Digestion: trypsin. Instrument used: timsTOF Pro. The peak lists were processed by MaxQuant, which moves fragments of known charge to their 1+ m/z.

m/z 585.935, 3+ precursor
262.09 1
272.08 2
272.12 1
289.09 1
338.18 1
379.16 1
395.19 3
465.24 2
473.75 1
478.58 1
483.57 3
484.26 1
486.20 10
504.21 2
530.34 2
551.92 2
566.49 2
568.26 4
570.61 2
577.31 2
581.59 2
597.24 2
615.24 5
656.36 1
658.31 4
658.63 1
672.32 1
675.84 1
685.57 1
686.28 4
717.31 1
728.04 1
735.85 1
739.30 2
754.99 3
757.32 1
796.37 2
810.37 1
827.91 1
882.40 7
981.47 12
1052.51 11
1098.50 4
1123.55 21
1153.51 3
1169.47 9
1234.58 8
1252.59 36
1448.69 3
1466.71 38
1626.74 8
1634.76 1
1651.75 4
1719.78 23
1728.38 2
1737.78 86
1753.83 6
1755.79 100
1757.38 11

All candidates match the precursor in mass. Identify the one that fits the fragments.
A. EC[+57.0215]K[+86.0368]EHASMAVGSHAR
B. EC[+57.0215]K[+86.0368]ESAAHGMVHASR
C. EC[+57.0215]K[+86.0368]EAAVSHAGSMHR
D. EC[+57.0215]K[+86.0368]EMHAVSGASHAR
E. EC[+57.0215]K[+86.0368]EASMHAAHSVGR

Option: C; peptide: EC[+57.0215]K[+86.0368]EAAVSHAGSMHR.

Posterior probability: 90%
Peak labels:
1755.79,precursor
1466.71,y13
1252.59,y12
1123.55,y11
981.47,y9
1052.51,y10
486.20,b3-H2O
1626.74,y14
1234.58,y12-H2O
882.40,y8
615.24,b4-H2O
686.28,b5-H2O
1098.50,b9
658.31,y6
1448.69,y13-H2O
504.21,b3
272.12,int(EAA)
757.32,b6-H2O
379.16,b6-H2O 2+
262.09,a2